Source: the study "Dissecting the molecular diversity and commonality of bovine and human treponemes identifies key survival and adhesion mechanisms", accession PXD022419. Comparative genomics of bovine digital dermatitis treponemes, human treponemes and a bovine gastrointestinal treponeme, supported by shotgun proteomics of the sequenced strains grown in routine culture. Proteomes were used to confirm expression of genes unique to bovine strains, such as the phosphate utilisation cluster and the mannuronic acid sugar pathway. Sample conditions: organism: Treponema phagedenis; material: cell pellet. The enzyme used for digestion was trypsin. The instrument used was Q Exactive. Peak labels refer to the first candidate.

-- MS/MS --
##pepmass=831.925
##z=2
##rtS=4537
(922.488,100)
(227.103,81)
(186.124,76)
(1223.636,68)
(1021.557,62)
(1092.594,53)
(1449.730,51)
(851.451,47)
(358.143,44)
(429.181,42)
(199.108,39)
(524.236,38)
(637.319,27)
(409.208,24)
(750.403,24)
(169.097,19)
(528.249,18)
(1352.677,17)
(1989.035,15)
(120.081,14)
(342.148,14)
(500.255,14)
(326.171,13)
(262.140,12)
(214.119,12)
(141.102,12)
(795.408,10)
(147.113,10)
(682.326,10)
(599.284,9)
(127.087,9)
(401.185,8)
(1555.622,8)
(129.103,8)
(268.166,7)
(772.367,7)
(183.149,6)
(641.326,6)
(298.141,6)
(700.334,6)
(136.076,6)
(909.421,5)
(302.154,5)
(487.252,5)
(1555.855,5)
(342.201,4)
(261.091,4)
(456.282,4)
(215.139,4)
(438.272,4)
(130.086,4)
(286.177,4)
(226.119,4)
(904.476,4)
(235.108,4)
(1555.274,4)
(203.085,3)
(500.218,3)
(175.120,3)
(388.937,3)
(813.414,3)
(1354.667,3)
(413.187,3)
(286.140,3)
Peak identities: y1 at 147.11; y2 at 262.14; y3 at 409.21; y4 at 524.24; y5 at 637.32; y6 at 750.40; y7 at 851.45; y8 at 922.49; y9 at 1021.56; y10 at 1092.59; y11 at 1223.64; y12 at 1352.68; y13 at 1449.73; b2 at 214.12; y1-H2O at 129.10; y1-NH3 at 130.09; y8-H2O at 904.48; a2 at 186.12; internal PE-CO at 199.11; internal MA at 203.09; internal TL at 215.14; internal PE at 227.10; internal EM at 261.09; internal ATL-H2O at 268.17; internal ATL at 286.18; internal MAV at 302.15; internal VPE at 326.17; internal LID at 342.20; internal PEM at 358.14; internal PEMA at 429.18; internal PEMAV at 528.25; internal PEMAVA at 599.28; imm(F) at 120.08
Likeliest peptide: NVPEMAVATLIDFDK
Assignment confidence: 99%
Alternatives: none in contention
Mods: none
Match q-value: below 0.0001
Protein match: Flagellar motor switch protein FliN (fliN, A0A0B7H0B5)
Neutral mass: 1661.835 Da
Order not fixed by the main ion series: N1-V2